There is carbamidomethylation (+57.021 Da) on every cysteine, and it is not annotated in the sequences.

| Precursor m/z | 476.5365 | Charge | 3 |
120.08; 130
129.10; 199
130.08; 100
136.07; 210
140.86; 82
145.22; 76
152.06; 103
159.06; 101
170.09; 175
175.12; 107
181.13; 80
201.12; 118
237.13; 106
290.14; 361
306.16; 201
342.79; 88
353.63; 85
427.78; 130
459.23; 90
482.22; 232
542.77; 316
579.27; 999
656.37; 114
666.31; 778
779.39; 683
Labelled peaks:
175.12	y1+
482.22	y3+
579.27	y4+
290.14	y4++
666.31	y5+
779.39	y6+
542.77	y9-H3PO4++
201.12	int LS
237.13	int VH
120.08	Imm-F
Call: NMS[Phospho]VHLSPCFR (very high, 99%)
Share of listed intensity explained: 68%; Backbone bonds with an ion: 5 of 10; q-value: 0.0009; Protein match: Small ribosomal subunit protein uS17 (RPS11, P62280); Protein positions: 108-118; Organism: Homo sapiens; Measured neutral mass: 1426.588 Da; Stretches of unproven order: N1-H5, C9-F10

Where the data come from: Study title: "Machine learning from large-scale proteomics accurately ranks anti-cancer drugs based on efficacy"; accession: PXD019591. organism=Homo sapiens. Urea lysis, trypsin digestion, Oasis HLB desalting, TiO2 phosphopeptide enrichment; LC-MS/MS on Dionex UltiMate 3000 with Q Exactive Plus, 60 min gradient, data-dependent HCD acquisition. Sample details: material: cancer cell line. Peptides were generated by digestion with trypsin. The experiment used Q Exactive Plus as its mass spectrometer.